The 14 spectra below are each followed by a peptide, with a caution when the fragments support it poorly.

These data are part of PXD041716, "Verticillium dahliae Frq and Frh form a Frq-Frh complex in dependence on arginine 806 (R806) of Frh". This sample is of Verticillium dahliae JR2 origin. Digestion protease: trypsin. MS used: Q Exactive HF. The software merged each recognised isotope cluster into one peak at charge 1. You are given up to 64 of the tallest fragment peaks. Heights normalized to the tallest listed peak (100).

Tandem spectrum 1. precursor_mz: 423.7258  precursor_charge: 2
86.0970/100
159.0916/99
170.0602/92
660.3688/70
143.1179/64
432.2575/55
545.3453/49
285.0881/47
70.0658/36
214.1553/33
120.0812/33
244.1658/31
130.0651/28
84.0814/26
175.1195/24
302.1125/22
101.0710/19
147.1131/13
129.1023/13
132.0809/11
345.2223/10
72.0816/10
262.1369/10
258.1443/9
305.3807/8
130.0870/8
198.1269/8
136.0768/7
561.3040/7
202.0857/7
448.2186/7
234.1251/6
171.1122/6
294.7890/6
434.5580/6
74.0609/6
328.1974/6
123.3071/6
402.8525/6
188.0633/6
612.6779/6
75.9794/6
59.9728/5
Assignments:
86.10: Imm-L/I
159.09: Imm-W
660.37: y6
143.12: int GL-CO
432.26: y4
545.35: y5
175.12: y1
302.11: b2
345.22: y3
258.14: int ISG
171.11: int GL
328.20: y3-NH3
Candidate peptides:
1) WDISGLR, probability 99%
Calculated monoisotopic mass: 845.4396 Da | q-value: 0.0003 | Specificity: one end was not made by the enzyme

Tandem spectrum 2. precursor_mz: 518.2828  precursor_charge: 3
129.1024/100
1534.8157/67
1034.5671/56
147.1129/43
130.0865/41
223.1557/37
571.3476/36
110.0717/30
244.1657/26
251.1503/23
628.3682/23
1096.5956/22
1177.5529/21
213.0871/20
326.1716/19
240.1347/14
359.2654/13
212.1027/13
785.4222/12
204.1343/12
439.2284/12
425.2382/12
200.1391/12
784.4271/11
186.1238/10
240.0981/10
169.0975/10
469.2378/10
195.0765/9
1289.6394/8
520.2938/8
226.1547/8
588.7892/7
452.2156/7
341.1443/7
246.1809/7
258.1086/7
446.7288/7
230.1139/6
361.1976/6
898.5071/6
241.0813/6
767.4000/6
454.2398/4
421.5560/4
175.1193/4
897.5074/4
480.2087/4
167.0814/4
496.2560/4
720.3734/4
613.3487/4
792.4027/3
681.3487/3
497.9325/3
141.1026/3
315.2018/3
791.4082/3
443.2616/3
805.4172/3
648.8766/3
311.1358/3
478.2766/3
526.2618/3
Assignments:
129.10: y1-H2O
147.11: y1
130.09: y1-NH3
571.35: y5
1096.60: y9
1177.55: b10-NH3
326.17: int PDL
359.27: y3
439.23: b4-H2O
425.24: int PDLV
240.10: b2-H2O
469.24: int KPNE
1289.64: b11-H2O
588.79: b10-H2O++
341.14: int PNE
246.18: y2
258.11: b2
230.11: a2
241.08: b2-NH3
443.26: y7++
311.14: b3-H2O
526.26: int PNEK[Carbamidomethyl]
Candidate peptides:
1) QEAKPNEK[Carbamidomethyl]PDLVK, probability 35%
2) QEAKPNE[Carbamidomethyl]KPDLVK, probability 20%
3) QEAK[Carbamidomethyl]PNEKPDLVK, probability 10%
4) QEAKPNEKPD[Carbamidomethyl]LVK, probability 5%

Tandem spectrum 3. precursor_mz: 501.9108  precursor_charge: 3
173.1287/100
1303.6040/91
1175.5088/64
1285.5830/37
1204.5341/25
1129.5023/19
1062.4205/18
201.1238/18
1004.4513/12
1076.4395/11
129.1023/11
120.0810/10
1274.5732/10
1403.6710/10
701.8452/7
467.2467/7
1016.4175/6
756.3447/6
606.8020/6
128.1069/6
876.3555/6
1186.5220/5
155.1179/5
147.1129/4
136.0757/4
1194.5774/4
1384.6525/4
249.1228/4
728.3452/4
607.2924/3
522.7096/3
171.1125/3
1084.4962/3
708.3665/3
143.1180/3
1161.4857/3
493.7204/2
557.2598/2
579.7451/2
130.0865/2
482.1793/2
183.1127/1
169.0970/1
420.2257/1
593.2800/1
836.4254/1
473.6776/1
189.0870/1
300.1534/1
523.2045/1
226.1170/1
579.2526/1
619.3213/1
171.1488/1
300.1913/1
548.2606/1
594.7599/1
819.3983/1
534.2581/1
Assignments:
173.13: a2
1303.60: y11
1285.58: y11-H2O
1204.53: y10
201.12: b2
129.10: y1-H2O
701.85: y12++
1186.52: y10-H2O
147.11: y1
136.08: Imm-Y
1384.65: y12-H2O
171.11: int VA
1084.50: b10
143.12: int VA-CO
130.09: y1-NH3
183.11: b2-H2O
420.23: y3
619.32: y5
300.19: b3
Candidate peptides:
1) TVVAEYAIAQC[Carbamidomethyl]LK plus a calcium ion in place of two protons (+37.947 Da), site not determined, probability 90%

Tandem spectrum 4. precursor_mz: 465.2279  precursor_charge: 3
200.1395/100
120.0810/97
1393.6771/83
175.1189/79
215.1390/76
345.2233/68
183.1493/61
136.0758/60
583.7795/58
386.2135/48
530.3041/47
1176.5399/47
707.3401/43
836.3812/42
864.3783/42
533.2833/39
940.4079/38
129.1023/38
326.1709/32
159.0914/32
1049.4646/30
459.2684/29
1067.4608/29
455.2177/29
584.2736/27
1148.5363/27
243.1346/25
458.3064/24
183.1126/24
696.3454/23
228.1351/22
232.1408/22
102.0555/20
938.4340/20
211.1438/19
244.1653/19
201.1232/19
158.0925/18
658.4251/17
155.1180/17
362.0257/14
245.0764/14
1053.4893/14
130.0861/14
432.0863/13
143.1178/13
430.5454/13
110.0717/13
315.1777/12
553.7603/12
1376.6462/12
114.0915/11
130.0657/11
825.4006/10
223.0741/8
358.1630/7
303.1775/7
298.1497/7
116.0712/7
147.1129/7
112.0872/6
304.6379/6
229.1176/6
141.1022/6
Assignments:
200.14: a2
1393.68: precursor
175.12: y1
583.78: y11++
530.30: y5
836.38: a8
864.38: b8
1049.46: y10-H2O
459.27: y4
1148.54: y11-H2O
228.14: b2
102.06: Imm-E
158.09: y1-NH3
303.18: y2
112.09: Imm-R-NH3
Candidate peptides:
1) NLVEAAVEAGVQR with a calcium ion in place of two protons (+37.947 Da) (unlocalised), probability 90%

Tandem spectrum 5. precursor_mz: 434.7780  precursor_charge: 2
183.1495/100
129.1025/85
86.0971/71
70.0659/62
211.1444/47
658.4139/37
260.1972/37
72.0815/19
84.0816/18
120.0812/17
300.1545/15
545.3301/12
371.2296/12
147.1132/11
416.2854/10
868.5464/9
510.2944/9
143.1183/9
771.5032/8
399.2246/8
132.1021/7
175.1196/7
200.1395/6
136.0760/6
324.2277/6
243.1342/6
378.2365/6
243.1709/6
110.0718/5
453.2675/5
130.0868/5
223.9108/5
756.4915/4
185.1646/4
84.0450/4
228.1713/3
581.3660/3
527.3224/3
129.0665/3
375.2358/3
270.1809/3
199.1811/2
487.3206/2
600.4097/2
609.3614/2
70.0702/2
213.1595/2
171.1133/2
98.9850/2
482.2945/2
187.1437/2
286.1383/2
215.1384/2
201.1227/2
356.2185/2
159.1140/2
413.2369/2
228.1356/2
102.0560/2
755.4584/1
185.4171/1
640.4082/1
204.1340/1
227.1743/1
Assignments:
183.15: a2
86.10: Imm-L/I
70.07: Imm-P
211.14: b2
658.41: y6
260.20: y2
72.08: Imm-V
84.08: Imm-K-NH3
300.15: int IEG
545.33: y5
416.29: y4
868.55: precursor
510.29: b5
771.50: y7
399.22: int IEGV
132.10: y1
324.23: b3
243.13: int IE
243.17: y2-NH3
453.27: b4
84.05: Imm-E-H2O
228.17: int VK
581.37: a6
527.32: y5-H2O
199.18: int II-CO
609.36: b6
482.29: a5
286.14: int EGV
215.14: int IE-CO
356.22: int IIE
413.24: int IIEG
102.06: Imm-E
640.41: y6-H2O
227.17: int II
Candidate peptides:
1) PIIEGVKI, probability 99%
Calculated monoisotopic mass: 867.5430 Da | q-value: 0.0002 | Protein match: Mandelate racemase/muconate lactonizing enzyme C-terminal domain-containing protein (BJF96_g3014, A0A2J8F7A9) | Taxon: Verticillium dahliae

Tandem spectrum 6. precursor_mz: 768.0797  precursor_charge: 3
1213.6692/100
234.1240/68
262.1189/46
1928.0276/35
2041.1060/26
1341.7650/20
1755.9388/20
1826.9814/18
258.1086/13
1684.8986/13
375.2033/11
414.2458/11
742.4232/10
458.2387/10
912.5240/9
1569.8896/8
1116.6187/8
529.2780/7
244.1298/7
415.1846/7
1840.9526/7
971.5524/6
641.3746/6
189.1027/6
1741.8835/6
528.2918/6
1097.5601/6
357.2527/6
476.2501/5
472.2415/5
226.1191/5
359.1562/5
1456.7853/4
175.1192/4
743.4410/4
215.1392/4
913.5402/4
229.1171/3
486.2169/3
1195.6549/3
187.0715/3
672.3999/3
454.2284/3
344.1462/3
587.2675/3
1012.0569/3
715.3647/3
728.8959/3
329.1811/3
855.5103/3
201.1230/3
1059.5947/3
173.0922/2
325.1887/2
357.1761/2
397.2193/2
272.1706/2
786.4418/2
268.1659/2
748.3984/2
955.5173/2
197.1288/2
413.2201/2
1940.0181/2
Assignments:
1213.67: y12
234.12: a2
262.12: b2
1928.03: y19
2041.11: y20
1341.77: y13
1755.94: y17
1826.98: y18
258.11: int AAD
1684.90: y16
375.20: b3
414.25: y4
742.42: y7
458.24: b4-H2O
912.52: y9
1569.89: y15
1116.62: y11
529.28: b5-H2O
244.13: int DK
415.18: int ADLD
641.37: y6
528.29: y5
476.25: b4
472.24: int DLDK
359.16: int TAAD
1456.79: y14
175.12: y1
215.14: int LT
229.12: int DL
1195.65: y12-H2O
187.07: int AD
344.15: int DLD
1012.06: y20-H2O++
715.36: b14-H2O++
728.90: y14++
329.18: int TLN
855.51: y8
201.12: int DL-CO
1059.59: y10
173.09: int TA
325.19: int LNP
397.22: y4-NH3
955.52: y19-H2O++
197.13: int LT-H2O
Candidate peptides:
1) [Carbamidomethyl]-GFLTAADLDKPGFGLTLNPAAR, probability 70%

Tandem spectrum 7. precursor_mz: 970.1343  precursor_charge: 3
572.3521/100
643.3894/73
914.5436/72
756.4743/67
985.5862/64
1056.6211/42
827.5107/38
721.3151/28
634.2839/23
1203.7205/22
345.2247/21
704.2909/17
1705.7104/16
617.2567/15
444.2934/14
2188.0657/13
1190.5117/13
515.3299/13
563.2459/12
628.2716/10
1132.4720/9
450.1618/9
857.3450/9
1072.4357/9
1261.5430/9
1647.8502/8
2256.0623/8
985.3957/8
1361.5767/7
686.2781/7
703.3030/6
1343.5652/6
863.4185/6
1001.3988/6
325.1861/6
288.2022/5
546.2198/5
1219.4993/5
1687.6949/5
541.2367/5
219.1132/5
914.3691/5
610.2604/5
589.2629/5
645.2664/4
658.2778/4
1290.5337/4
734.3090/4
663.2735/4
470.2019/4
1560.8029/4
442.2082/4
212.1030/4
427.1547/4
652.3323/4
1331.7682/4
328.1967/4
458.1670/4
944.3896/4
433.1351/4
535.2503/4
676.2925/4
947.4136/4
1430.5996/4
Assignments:
572.35: y6
643.39: y7
914.54: y10
756.47: y8
985.59: y11
1056.62: y12
827.51: y9
721.32: b7
634.28: b6
345.22: y3
704.29: b7-NH3
1705.71: b18
617.26: b6-NH3
444.29: y4
2188.07: y24
1190.51: b11
515.33: y5
563.25: b5
628.27: int PEGWAS
450.16: b4
1261.54: b12
1647.85: y19
703.30: b7-H2O
288.20: y2
546.22: b5-NH3
1687.69: b18-H2O
219.11: int AF
470.20: int PEGW
1560.80: y18
328.20: y3-NH3
433.14: b4-NH3
535.25: a5
947.41: b9
Candidate peptides:
1) GNYDLASPEGWASGGDGAFAASALAGAVGIR, probability 99%
Calculated monoisotopic mass: 2907.3787 Da | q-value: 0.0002 | Protein match: DUF2264 domain-containing protein (BJF96_g5949, A0AA44WH39) | Taxon: Verticillium dahliae | Specificity: one end was not made by the enzyme

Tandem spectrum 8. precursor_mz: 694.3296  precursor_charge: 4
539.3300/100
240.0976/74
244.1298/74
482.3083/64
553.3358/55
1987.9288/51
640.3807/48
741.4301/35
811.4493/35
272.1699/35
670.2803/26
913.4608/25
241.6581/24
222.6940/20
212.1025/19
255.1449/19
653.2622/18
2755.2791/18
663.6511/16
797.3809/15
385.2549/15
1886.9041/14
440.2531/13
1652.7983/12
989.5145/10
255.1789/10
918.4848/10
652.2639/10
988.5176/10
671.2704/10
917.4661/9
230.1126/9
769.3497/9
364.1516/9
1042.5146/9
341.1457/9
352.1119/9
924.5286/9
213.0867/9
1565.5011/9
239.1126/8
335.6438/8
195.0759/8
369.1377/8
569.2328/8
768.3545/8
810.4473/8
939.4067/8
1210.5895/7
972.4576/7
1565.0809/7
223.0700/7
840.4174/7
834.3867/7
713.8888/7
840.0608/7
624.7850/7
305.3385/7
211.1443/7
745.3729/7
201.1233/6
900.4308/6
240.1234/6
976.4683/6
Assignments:
539.33: y5
240.10: b2-NH3
482.31: y4
1987.93: y18
640.38: y6
741.43: y7
272.17: y2
670.28: b6-H2O
913.46: y9
241.66: y4++
255.14: y2-NH3
385.25: y3
1886.90: y17
1652.80: y15
671.27: b6-NH3
769.35: b7-H2O
239.11: b2-H2O
369.14: b3-NH3
569.23: b5-H2O
840.06: y23+++
624.79: y12++
211.14: int PL
745.37: y14++
201.12: int TV
900.43: y16++
Candidate peptides:
1) QQESNTVTSFYLKPAEGDTTGPLPR with a calcium ion in place of two protons (+37.947 Da); the site is not settled, probability 90%

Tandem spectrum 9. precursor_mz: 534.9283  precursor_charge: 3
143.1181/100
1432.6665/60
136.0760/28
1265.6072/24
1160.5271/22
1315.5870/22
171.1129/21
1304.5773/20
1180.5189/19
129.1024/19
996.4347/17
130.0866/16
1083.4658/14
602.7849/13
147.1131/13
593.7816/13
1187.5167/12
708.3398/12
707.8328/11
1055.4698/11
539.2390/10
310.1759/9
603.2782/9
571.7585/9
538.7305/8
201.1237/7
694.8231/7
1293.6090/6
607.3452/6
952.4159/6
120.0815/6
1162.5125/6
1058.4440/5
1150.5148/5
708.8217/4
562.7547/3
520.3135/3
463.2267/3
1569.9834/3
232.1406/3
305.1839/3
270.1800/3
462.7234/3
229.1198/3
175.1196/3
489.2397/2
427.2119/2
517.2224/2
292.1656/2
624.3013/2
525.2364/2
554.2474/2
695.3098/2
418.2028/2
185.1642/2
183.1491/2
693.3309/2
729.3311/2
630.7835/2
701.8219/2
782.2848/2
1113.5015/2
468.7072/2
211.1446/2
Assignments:
143.12: a2
1432.67: y12
136.08: Imm-Y
1265.61: a12
1315.59: y11-H2O
171.11: b2
1180.52: b11
129.10: y1-H2O
996.43: b9
130.09: y1-NH3
1083.47: b10
602.78: y10++
147.11: y1
593.78: y10-H2O++
708.34: y12-H2O++ 13C
707.83: y12-H2O++
1055.47: a10
310.18: y2
201.12: int VE-CO
1293.61: b12
607.35: y5
120.08: Imm-F
1162.51: b11-H2O
520.31: y4
270.18: b3
229.12: int VE
292.17: y2-H2O
183.15: int PL-CO
211.14: int PL
Candidate peptides:
1) GIVEPTFVDSPLYK + a calcium ion in place of two protons (+37.947 Da) (site open), probability 90%
Protein match: Malate dehydrogenase (BJF96_g5591, A0A2J8CJ05) | Taxon: Verticillium dahliae

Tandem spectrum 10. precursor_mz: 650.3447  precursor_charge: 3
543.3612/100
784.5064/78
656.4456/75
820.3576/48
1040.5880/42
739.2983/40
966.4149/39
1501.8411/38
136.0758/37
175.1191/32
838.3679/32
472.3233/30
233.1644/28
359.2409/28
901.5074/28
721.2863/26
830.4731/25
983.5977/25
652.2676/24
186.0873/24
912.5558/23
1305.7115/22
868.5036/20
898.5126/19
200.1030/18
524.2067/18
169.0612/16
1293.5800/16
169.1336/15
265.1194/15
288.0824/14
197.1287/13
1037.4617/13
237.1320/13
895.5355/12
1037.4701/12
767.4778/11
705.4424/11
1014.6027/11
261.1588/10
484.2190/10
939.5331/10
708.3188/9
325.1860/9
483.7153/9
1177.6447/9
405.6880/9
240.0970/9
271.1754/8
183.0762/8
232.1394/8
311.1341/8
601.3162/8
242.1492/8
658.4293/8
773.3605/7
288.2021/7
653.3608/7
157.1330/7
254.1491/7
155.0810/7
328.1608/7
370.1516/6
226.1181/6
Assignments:
543.36: y5
784.51: y7
656.45: y6
820.36: b7-H2O
739.30: b6
966.41: b8
175.12: y1
838.37: b7
472.32: y4
359.24: y3
721.29: b6-H2O
983.60: y9
652.27: b5
912.56: y8
200.10: int QA
524.21: b4
1293.58: b11
288.08: b2
1037.46: b9
237.13: int VH
895.54: y8-NH3
767.48: y7-NH3
484.22: b8++ 13C
483.72: b8++
271.18: y2-NH3
242.15: int QL
288.20: y2
328.16: int QAQ
370.15: b6++
Candidate peptides:
1) [Carbamidomethyl]-DDVHQSVQAQQLALALR, probability 55%
2) DD[Carbamidomethyl]VHQSVQAQQLALALR, probability 10%
3) D[Carbamidomethyl]DVHQSVQAQQLALALR, probability 10%

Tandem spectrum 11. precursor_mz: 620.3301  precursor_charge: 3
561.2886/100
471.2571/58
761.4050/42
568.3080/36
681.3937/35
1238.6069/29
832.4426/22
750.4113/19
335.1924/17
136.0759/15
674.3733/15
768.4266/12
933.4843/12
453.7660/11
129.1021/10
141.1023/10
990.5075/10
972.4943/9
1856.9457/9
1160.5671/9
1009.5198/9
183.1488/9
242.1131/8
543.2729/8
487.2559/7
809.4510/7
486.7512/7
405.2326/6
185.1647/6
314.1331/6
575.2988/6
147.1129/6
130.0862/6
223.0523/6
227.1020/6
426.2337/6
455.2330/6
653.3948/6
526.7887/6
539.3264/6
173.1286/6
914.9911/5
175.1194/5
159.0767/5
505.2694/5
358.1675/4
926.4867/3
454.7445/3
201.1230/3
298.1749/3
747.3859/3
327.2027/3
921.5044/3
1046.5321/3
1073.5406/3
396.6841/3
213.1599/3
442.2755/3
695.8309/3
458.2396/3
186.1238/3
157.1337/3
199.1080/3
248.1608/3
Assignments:
561.29: y5
471.26: b4
761.41: y7
568.31: b5
681.39: b6
832.44: y8
750.41: b7-H2O
335.19: y3
674.37: y6
768.43: b7
933.48: y9
129.10: y1-H2O
990.51: y10
972.49: y10-H2O
543.27: y5-H2O
487.26: y10-H2O++ 13C
486.75: y10-H2O++
314.13: int PES
147.11: y1
130.09: y1-NH3
227.10: int PE
426.23: b8-H2O++
455.23: b9-NH3++
653.39: a6
173.13: int IS-CO
159.08: int TG
505.27: b10-H2O++
926.49: b9
454.74: b9-H2O++
201.12: int IS
298.17: int PIS
1073.54: y11-H2O
458.24: y9-H2O++
186.12: b1
199.11: int PE-CO
248.16: y2
Candidate peptides:
1) [Carbamidomethyl]-KGDLPISTGTASLPESTK, probability 65%

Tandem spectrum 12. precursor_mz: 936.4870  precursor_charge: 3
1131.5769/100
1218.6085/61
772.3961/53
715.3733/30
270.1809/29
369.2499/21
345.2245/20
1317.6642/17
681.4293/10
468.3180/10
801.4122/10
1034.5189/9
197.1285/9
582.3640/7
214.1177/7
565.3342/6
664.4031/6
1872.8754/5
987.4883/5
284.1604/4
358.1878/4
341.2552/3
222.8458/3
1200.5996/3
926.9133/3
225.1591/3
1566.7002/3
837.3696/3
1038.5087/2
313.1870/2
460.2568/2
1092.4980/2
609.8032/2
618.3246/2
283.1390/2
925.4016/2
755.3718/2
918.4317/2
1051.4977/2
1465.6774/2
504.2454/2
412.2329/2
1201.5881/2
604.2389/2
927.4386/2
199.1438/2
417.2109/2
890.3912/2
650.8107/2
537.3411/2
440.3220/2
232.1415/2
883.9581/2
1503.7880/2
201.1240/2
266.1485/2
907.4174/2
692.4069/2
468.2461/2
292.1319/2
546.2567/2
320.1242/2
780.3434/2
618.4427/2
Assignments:
1131.58: y11
1218.61: y12
772.40: y8
715.37: y7
270.18: b3
369.25: b4
345.22: y3
1317.66: y13
681.43: b7
468.32: b5
1034.52: y10
197.13: int PV
582.36: b6
214.12: int VN
565.33: b6-NH3
664.40: b7-NH3
284.16: int VSP
358.19: y7++
341.26: a4
1200.60: y12-H2O
313.19: int VVN
460.26: y4
609.80: y12++
618.32: y6
755.37: y8-NH3
918.43: y9-NH3
1201.59: y12-NH3
199.14: int VV
417.21: int PVYG
440.32: a5
232.14: y2
266.15: int VSP-H2O
320.12: int DGF
Candidate peptides:
1) GIVVVNVSQC[Carbamidomethyl]LDGFVSPVYGPGTDLGR isolated at M+2, probability 90%
Calculated monoisotopic mass: 2804.4167 Da | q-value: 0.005

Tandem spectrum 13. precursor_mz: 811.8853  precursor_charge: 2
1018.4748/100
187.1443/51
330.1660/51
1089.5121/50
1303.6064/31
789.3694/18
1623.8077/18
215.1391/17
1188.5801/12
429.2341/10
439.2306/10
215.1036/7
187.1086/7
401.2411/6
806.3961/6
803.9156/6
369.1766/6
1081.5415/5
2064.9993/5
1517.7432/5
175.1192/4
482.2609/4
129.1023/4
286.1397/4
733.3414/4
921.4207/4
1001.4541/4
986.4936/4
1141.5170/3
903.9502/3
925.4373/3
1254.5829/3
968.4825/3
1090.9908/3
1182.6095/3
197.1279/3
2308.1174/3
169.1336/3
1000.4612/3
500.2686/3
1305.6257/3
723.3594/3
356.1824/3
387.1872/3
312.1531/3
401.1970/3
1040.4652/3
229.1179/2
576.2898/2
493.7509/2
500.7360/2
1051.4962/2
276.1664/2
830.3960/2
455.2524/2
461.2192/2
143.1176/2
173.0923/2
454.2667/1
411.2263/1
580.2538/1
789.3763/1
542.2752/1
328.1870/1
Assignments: nothing assigned
Candidate peptides: none found

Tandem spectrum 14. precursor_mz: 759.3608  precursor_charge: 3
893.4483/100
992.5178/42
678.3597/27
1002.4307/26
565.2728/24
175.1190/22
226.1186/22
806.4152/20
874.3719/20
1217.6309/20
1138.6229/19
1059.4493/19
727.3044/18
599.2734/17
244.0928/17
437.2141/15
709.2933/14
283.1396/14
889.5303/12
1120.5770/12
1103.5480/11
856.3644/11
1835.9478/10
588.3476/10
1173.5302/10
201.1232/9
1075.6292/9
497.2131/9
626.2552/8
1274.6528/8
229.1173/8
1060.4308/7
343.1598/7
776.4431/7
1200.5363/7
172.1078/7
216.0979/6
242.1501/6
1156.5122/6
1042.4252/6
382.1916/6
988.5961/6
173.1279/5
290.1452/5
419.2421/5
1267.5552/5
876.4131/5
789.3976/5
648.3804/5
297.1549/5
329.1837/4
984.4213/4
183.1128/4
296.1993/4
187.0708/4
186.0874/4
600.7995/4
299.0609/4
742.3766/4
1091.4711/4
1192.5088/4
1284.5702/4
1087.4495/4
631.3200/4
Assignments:
893.45: y7
992.52: y8
678.36: y5
1002.43: b8
565.27: y4
175.12: y1
226.12: int PQ
806.42: y6
874.37: b7
1217.63: y10
1059.45: b9
727.30: b6
437.21: y3
709.29: b6-H2O
283.14: y4++
1120.58: y9
1103.55: y9-NH3
856.36: b7-H2O
497.21: b4
626.26: b5
1274.65: y11
216.10: int SQ
242.15: int QL
1156.51: b10
1042.43: b9-NH3
382.19: b3
290.15: y2
1267.56: b11-NH3
876.41: y7-NH3
789.40: y6-NH3
329.18: int SQL
984.42: b8-H2O
186.09: int QG
600.80: y10-NH3++
1284.57: b11
Candidate peptides:
1) PFHDETFQGPQVSQLQFDR, probability 99%
Calculated monoisotopic mass: 2275.0658 Da | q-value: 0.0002 | Protein match: Aldehyde dehydrogenase (BJF96_g7982, A0A2J8BVM0) | Taxon: Verticillium dahliae | Specificity: one end was not made by the enzyme